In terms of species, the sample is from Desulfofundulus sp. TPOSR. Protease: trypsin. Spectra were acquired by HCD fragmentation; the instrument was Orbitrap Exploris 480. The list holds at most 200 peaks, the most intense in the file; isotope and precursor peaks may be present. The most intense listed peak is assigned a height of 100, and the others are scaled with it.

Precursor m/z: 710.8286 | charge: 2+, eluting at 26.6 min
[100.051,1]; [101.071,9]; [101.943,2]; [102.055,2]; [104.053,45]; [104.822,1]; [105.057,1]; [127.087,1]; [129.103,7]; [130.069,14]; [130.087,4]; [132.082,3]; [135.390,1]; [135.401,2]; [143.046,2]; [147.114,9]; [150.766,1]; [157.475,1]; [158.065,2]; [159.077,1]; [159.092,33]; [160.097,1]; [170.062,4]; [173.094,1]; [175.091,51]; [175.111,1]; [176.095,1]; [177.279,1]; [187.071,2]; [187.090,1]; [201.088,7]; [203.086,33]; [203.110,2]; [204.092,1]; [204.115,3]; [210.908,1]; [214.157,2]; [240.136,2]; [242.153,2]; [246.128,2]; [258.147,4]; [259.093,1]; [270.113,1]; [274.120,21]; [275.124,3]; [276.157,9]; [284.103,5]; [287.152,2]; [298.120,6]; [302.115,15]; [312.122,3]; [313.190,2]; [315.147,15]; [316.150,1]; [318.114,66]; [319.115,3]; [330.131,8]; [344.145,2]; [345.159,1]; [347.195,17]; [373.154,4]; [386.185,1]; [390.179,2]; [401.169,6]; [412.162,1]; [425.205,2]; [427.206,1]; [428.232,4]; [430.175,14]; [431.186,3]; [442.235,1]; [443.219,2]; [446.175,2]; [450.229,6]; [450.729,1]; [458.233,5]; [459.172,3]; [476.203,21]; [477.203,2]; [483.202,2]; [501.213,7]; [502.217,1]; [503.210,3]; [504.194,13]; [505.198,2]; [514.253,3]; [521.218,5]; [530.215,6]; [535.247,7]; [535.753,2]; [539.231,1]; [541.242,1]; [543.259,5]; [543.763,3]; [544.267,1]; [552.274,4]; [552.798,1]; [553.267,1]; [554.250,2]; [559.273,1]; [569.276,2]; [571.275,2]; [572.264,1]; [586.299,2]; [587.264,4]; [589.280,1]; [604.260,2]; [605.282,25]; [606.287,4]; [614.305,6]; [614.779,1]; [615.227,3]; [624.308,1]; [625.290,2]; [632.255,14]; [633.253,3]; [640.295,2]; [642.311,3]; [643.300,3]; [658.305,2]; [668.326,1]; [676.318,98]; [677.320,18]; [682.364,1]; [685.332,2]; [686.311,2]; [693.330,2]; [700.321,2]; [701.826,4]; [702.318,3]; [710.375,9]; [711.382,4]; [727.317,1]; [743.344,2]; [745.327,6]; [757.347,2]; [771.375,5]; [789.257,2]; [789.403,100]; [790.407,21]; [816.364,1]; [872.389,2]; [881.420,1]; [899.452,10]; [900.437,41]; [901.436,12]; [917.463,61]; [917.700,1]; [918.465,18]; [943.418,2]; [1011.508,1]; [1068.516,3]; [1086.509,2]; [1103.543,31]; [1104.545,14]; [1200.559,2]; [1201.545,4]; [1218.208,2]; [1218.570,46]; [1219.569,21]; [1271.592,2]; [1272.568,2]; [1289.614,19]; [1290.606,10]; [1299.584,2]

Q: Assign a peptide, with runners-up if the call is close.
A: MADWQIAEEAEK - 99%

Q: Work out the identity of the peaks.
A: 101.07 -> Imm-Q | 102.06 -> Imm-E | 104.05 -> Imm-M | 105.06 -> Imm-M iso1 | 129.10 -> y1-H2O | 130.09 -> y1-NH3 | 147.11 -> y1 | 159.08 -> AD-CO internal | 159.09 -> Imm-W | 160.10 -> Imm-W iso1 | 173.09 -> AE-CO internal | 175.09 -> a2 | 176.10 -> a2 iso1 | 187.07 -> AD internal | 201.09 -> AE internal | 203.09 -> b2 | 204.09 -> b2 iso1 | 214.16 -> QI-CO internal | 242.15 -> QI internal | 258.15 -> y2-H2O | 259.09 -> EE internal | 274.12 -> DW-CO internal | 275.12 -> DW-CO internal iso1 | 276.16 -> y2 | 287.15 -> WQ-CO internal | 302.12 -> DW internal | 312.12 -> AEE-H2O internal | 313.19 -> QIA internal | 315.15 -> WQ internal | 316.15 -> WQ internal iso1 | 318.11 -> b3 | 319.12 -> b3 iso1 | 330.13 -> AEE internal | 347.20 -> y3 | 373.15 -> ADW internal | 401.17 -> AEEA internal | 428.23 -> WQI internal | 430.18 -> DWQ internal | 442.24 -> QIAE internal | 443.22 -> IAEE internal | 450.23 -> y8-H2O^2 | 450.73 -> y8-H2O^2 iso1 | 459.17 -> EEAE internal | 501.21 -> ADWQ internal | 502.22 -> ADWQ internal iso1 | 504.19 -> b4 | 505.20 -> b4 iso1 | 543.26 -> DWQI internal | 544.27 -> DWQI internal iso1 | 552.27 -> y9^2 | 604.26 -> a5 | 605.28 -> y5 | 606.29 -> y5 iso1 | 615.23 -> b5-NH3 | 632.26 -> b5 | 633.25 -> b5 iso1 | 658.31 -> y6-H2O | 676.32 -> y6 | 677.32 -> y6 iso1 | 701.83 -> p-H2O^2 | 702.32 -> p-NH3^2 | 789.40 -> y7 | 790.41 -> y7 iso1 | 899.45 -> y8-H2O | 900.44 -> y8-NH3 | 901.44 -> y8-NH3 iso1 | 917.46 -> y8 | 918.47 -> y8 iso1 | 1086.51 -> y9-NH3 | 1103.54 -> y9 | 1104.55 -> y9 iso1 | 1200.56 -> y10-H2O | 1201.55 -> y10-NH3 | 1218.57 -> y10 | 1219.57 -> y10 iso1 | 1271.59 -> y11-H2O | 1289.61 -> y11 | 1290.61 -> y11 iso1

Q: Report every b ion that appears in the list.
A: b2, b3, b4 and b5.

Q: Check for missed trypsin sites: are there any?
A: None were missed.

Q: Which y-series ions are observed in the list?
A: y1, y2, y3, y5, y6, y7, y8, y9, y10 and y11.

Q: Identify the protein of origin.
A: Formate--tetrahydrofolate ligase (fhs, A0A1M6DXT7, Desulfofundulus thermosubterraneus), residues 8 to 19.